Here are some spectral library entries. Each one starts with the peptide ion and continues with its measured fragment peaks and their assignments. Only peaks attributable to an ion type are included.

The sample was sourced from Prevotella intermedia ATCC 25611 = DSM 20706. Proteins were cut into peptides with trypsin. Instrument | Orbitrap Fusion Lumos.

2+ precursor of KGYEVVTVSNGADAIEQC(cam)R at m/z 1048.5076
136.075	11	imm Y
173.128	5	internal-VT-CO
175.119	18	y(1)
186.124	7	b(2)
193.097	12	internal-GY-CO
201.123	7	internal-VT
221.092	19	internal-GY
293.113	12	internal-YE
318.124	8	y(2)-NH3
331.176	6	b(3)-H2O
335.150	7	y(2)
349.188	15	b(3)
350.135	24	internal-GYE
392.182	12	internal-YEV
446.181	7	y(3)-NH3
449.204	16	internal-GYEV
450.236	11	a(4)
460.220	15	b(4)-H2O
463.209	22	y(3)
478.230	18	b(4)
549.304	29	a(5)
559.288	13	b(5)-H2O
577.299	41	b(5)
592.251	12	y(4)
648.373	22	a(6)
676.366	27	b(6)
705.337	9	y(5)
759.403	9	b(7)-H2O
776.373	88	y(6)
858.476	11	b(8)-H2O
876.482	8	b(8)
891.398	13	y(7)
962.435	5	y(8)
1019.457	24	y(9)
1039.999	11	prec-NH3(2+)
1116.470	6	y(10)-NH3
1133.500	23	y(10)
1220.535	98	y(11)
1302.569	5	y(12)-NH3
1319.602	43	y(12)
1402.634	8	y(13)-H2O
1403.624	9	y(13)-NH3
1404.632	9	y(13)-NH3 13C
1420.650	100	y(13)
1519.717	71	y(14)
1618.784	20	y(15)
1619.786	23	y(15) 13C
P(correct): 99%

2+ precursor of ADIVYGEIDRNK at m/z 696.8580
129.102	3	y(1)-H2O
136.075	7	imm Y
147.112	4	y(1)
185.164	6	internal-IV-CO
187.071	6	b(2)
201.123	3	internal-DI-CO
213.159	5	internal-IV
229.118	2	internal-DI
235.143	5	internal-VY-CO
263.139	4	internal-VY
272.160	10	a(3)
300.155	66	b(3)
328.186	3	internal-DIV
350.134	6	internal-YGE
371.228	8	a(4)
399.223	16	b(4)
416.220	4	y(7)(2+)
417.256	14	y(3)
449.202	6	internal-VYGE
463.218	2	internal-YGEI
497.751	15	y(8)(2+)
515.259	2	y(4)-NH3
532.283	8	y(4)
547.286	13	y(9)(2+)
562.287	3	b(5)
603.826	8	y(10)(2+)
628.341	2	y(5)-NH3
645.368	11	y(5)
661.342	3	y(11)(2+)
774.411	8	y(6)
813.420	6	y(7)-H2O
814.407	7	y(7)-NH3
831.431	71	y(7)
976.483	7	y(8)-H2O
977.469	9	y(8)-NH3
994.493	100	y(8)
1076.542	2	y(9)-NH3
1093.562	29	y(9)
1206.639	3	y(10)
P(correct): 99%

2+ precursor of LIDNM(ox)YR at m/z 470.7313
86.096	100	imm L/I
136.075	21	imm Y
175.119	18	y(1)
199.180	67	a(2)
227.175	10	b(2)
535.263	12	y(4)-CH4SO
599.263	12	y(4)
650.290	65	y(5)-CH4SO
714.288	46	y(5)
763.370	10	y(6)-CH4SO
827.372	5	y(6)
P(correct): 98%

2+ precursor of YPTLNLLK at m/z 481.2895
84.080	5	imm K-NH3
86.096	31	imm L/I
129.102	11	y(1)-H2O
130.086	11	y(1)-NH3
136.075	100	imm Y
147.113	20	y(1)
181.097	3	internal-PT-H2O
199.107	6	internal-PT
215.139	2	internal-TL
228.134	5	internal-LN
233.128	15	a(2)
242.186	3	y(2)-H2O
260.197	9	y(2)
261.123	8	b(2)
311.172	4	internal-TLN-H2O
329.182	8	internal-TLN
341.219	8	internal-LNL
373.281	2	y(3)
399.758	54	y(7)(2+)
426.235	9	internal-PTLN
442.267	10	internal-TLNL
487.324	9	y(4)
539.320	12	internal-PTLNL
589.298	3	b(5)
600.408	21	y(5)
652.403	5	internal-PTLNLL
701.456	47	y(6)
781.487	3	y(7)-NH3
798.510	32	y(7)
P(correct): 99%

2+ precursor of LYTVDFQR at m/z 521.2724
86.096	100	imm L/I
120.081	14	imm F
136.075	79	imm Y
173.128	11	internal-TV-CO
175.119	23	y(1)
183.113	6	internal-TV-H2O
201.123	8	internal-TV
249.160	55	a(2)
277.154	19	b(2)
360.193	7	b(3)-H2O
450.246	25	y(3)
565.274	35	y(4)
664.342	14	y(5)
765.390	93	y(6)
928.453	18	y(7)
P(correct): 99%

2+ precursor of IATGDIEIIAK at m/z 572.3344
84.080	4	imm K-NH3
86.096	100	imm L/I
129.102	19	y(1)-H2O
130.086	7	y(1)-NH3
131.081	5	internal-TG-CO
147.113	20	y(1)
157.133	69	a(2)
159.076	7	internal-TG
173.092	8	internal-AT
185.128	66	b(2)
201.123	7	y(2)-NH3
218.150	26	y(2)
243.134	8	internal-IE
274.104	16	internal-TGD
286.176	5	b(3)
331.234	23	y(3)
356.219	8	internal-IEI
358.161	5	internal-DIE
387.188	5	internal-TGDI
415.183	5	internal-GDIE
444.318	19	y(4)
506.788	19	y(10)-H2O(2+)
563.330	5	prec-H2O(2+)
682.341	13	b(7)-H2O
686.446	16	y(6)
700.350	11	b(7)
795.425	7	b(8)-H2O
796.424	7	b(8)-H2O 13C
801.471	17	y(7)
813.438	5	b(8)
858.494	39	y(8)
959.541	52	y(9)
960.545	54	y(9) 13C
1012.566	7	y(10)-H2O
1030.579	25	y(10)
1031.581	28	y(10) 13C
P(correct): 99%